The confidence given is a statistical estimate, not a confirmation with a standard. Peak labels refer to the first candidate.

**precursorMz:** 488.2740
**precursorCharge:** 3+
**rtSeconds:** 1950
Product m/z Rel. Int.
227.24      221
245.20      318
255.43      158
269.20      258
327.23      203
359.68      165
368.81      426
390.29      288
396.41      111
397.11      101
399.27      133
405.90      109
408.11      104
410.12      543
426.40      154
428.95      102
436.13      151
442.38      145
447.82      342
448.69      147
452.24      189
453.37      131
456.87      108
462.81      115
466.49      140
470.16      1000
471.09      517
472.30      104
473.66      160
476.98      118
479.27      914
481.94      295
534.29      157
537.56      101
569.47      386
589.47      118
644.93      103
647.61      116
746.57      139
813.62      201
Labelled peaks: b4++ = 269.20 | b6++ = 390.29 | b7++ = 447.82 | y5+ = 569.47 | b11++ or y11-H2O++ = 644.93 | y7+ = 813.62
Matches:
1. RVSH[Carbamidomethyl]IEDPALIR, doubtful, 20%
2. [Carbamidomethyl]-RVSHIEDPALIR, doubtful, 15%
3. anything else, leaning, 65%
Observed mass: 1461.800 Da

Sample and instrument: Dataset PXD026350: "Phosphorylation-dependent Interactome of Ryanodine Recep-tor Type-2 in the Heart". Species: Mus musculus. Sample conditions: material: heart ventricle lysate; treatment: no antibody (beads only). enzyme=trypsin. MS/MS on LTQ Orbitrap Discovery, fragmentation by CID. Fragment tolerance: 0.5 m/z.